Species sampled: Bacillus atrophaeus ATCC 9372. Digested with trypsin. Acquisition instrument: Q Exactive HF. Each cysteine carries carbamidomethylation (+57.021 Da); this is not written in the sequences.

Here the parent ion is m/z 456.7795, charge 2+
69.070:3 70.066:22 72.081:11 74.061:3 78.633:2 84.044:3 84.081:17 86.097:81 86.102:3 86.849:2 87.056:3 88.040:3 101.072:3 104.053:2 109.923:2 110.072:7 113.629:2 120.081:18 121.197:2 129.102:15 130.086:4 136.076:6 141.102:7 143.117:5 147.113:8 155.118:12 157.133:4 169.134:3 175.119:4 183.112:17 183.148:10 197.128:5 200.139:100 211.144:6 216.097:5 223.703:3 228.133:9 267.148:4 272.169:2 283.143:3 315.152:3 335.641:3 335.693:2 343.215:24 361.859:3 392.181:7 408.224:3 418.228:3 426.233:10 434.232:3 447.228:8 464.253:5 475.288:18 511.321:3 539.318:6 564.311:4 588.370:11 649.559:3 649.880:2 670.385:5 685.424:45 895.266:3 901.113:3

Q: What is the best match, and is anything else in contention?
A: NIPLSQLK
Chance of being right: 95%

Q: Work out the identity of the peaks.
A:
| m/z | ion |
|---|---|
| 200.139 | a2 |
| 86.097 | immonium L/I |
| 685.424 | y6 |
| 343.215 | y6++ |
| 70.066 | immonium P |
| 475.288 | y4 |
| 84.081 | immonium K-NH3 |
| 129.102 | y1-H2O |
| 588.370 | y5 |
| 426.233 | internal PLSQ |
| 183.148 | internal IP-CO |
| 228.133 | b2 |
| 147.113 | y1 |
| 211.144 | internal IP |
| 539.318 | internal PLSQL |
| 216.097 | internal SQ |
| 130.086 | y1-NH3 |
| 84.044 | immonium Q-NH3 |
| 87.056 | a1 |
| 101.072 | immonium Q |

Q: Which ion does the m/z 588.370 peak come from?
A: m/z 588.370 is due to y5, that is, the last 5 residues (LSQLK), charge 1+.

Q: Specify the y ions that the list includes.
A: y1, y4, y5 and y6.

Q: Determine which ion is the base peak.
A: That's a2 at m/z 200.139, in other words the first 2 residues (NI), charge 1+, minus CO.

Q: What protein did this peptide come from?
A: Sulfur transferase (BATR1942_10585, A0ABM5LZA4), residues 64 to 71.